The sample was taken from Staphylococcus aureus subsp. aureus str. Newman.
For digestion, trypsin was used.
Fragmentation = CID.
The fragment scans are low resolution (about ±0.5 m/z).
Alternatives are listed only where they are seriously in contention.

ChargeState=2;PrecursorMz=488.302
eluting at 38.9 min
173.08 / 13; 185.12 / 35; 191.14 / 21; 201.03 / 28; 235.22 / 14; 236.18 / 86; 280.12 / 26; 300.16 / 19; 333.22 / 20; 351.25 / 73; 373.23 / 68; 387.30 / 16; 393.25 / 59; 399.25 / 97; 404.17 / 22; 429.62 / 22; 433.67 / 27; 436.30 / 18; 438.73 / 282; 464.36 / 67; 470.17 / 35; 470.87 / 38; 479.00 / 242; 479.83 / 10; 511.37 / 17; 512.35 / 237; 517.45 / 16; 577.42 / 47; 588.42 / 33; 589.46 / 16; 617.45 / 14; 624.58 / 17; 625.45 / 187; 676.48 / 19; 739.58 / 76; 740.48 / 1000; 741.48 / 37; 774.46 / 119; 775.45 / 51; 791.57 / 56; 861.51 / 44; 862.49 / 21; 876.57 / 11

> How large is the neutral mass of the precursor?
Evaluating 2 × (m/z − 1.00728) gives 974.589 Da.

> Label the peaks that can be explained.
185.12 -> y1, 300.16 -> y2, 399.25 -> y3, 512.35 -> y4, 625.45 -> y5, 740.48 -> y6, 438.73 -> y7 2+, 236.18 -> b2, 351.25 -> b3, 464.36 -> b4, 577.42 -> b5, 676.48 -> b6, 791.57 -> b7, 333.22 -> b3-H2O, 774.46 -> b7-NH3, 479.00 -> precursor-H2O 2+, 741.48 -> y6 isotope, 775.45 -> b7-NH3 isotope

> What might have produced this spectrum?
  VK[Label:13C(6)15N(2)]DIIVDR[Label:13C(6)15N(4)] (prob. 0.99)

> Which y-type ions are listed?
y1, y2, y3, y4, y5, y6 and y7.

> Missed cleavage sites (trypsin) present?
No.

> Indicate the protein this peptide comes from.
Acyl carrier protein (acpP, A6QGD2), residues 7 to 14.